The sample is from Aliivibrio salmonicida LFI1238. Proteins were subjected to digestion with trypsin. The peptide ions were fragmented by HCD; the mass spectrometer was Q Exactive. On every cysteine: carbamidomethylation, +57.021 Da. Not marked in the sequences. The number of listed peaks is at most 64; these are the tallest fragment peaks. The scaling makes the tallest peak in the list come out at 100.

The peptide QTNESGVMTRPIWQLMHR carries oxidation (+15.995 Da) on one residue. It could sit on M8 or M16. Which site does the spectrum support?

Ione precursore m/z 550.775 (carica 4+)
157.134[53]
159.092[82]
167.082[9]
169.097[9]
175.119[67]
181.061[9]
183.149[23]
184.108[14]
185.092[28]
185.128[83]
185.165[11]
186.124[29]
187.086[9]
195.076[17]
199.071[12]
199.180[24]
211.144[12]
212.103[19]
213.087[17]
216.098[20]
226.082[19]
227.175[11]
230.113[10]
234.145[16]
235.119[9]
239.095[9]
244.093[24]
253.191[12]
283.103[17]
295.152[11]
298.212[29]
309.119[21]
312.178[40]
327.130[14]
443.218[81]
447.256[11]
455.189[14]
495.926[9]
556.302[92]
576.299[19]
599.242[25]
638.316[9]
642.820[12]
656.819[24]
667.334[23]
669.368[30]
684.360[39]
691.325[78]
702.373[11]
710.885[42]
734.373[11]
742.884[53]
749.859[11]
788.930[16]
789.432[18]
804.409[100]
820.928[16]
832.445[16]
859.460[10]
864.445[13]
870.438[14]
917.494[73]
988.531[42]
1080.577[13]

Result: site M8, QTNESGVM(ox)TRPIWQLMHR. M8, not M16, is consistent with y3 at 443.218, y4 at 556.302 and y5 at 684.360.

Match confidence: high, 99%
Ions assigned: 159.092: immonium W, 175.119: y1, 183.149: internal PI-CO, 211.144: internal PI, 212.103: b2-H2O, 213.087: b2-NH3, 216.098: internal TN, 226.082: internal NE-H2O, 230.113: b2, 244.093: internal NE, 295.152: y2-NH3, 312.178: y2, 327.130: b3-NH3, 443.218: y3, 455.189: b4-H2O, 556.302: y4, 599.242: b6-H2O, 656.819: b12-H2O++, 667.334: y5-NH3, 669.368: y10++, 684.360: y5, 710.885: y11-CH4SO++, 734.373: y11-NH3++, 742.884: y11++, 749.859: b13-H2O++, 788.930: y13-CH4SO++, 789.432: y13-CH4SO++ isotope, 820.928: y13++, 832.445: y14-CH4SO++, 864.445: y14++, 870.438: y6, 1080.577: y8